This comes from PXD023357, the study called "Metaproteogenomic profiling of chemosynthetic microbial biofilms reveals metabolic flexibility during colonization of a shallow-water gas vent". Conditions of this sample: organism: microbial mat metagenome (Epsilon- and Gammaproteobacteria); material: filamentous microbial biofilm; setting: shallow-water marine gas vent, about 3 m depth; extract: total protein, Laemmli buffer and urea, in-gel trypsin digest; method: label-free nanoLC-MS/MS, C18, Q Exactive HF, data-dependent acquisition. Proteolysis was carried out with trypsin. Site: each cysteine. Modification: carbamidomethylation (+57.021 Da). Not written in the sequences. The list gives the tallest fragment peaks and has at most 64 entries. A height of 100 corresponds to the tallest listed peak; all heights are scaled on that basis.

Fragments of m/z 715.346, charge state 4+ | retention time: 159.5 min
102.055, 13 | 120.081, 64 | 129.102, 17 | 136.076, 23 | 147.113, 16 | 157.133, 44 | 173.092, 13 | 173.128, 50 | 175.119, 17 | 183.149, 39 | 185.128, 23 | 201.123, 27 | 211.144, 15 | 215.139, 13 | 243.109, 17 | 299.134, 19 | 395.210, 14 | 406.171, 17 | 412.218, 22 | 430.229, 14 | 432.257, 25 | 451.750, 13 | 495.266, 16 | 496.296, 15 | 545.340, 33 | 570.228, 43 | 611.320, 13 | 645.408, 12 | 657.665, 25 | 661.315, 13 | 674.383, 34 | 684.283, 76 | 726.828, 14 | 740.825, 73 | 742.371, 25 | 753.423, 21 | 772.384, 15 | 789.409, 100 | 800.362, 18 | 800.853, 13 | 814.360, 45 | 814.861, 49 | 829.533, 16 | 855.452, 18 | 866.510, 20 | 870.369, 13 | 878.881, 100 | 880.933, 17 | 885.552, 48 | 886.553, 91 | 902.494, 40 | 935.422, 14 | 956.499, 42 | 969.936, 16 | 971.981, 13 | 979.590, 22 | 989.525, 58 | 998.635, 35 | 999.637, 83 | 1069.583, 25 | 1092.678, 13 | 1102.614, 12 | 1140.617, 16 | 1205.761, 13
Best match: ETGLPEQDYDVVSEGHLSVM[Oxidation]RIPGDV 55%
Precursor neutral mass: 2857.355 Da
Peak identities: y8 at 902.494; y8++ at 451.750; y9 at 989.525; y9++ at 495.266; y10 at 1102.614; a1 at 102.055; imm. Y at 136.076